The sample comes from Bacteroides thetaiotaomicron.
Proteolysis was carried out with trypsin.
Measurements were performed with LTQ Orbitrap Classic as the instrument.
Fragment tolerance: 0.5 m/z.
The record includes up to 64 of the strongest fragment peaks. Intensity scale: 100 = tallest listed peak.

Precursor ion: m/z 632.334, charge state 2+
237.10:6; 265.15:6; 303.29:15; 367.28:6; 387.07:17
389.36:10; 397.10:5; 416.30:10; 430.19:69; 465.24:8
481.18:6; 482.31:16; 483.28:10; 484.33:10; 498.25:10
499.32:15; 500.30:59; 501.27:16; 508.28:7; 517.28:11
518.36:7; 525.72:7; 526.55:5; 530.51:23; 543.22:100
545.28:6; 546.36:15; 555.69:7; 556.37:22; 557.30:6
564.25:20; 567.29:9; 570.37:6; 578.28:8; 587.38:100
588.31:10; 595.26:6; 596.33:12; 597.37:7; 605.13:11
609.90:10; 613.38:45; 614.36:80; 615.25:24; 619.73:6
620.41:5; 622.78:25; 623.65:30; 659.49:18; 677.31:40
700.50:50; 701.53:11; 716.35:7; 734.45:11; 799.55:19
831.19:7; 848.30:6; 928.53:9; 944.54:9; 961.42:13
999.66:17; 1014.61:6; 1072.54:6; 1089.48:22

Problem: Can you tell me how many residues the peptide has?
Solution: 11 residues long.

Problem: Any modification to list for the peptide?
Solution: Modifications to report: none.

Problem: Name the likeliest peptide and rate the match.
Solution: TYAEVIGNIQR, probable, 90%

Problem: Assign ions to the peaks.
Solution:
ion	m/z
y2+	303.29
y3+	416.30
y4+	530.51
y5+	587.38
y6+	700.50
y7+	799.55
y8+	928.53
y9+	999.66
y9++	500.30
b2+	265.15
b4+	465.24
b5+	564.25
b6+	677.31
b7+	734.45
b8+	848.30
b9+	961.42
b10+	1089.48
y5-NH3+	570.37
b5-H2O+	546.36
b6-H2O+	659.49
b7-H2O+	716.35
b9-NH3+	944.54
b10-NH3+	1072.54
a2+	237.10
p-H2O++	623.65
y5+ iso1	588.31
y6+ iso1	701.53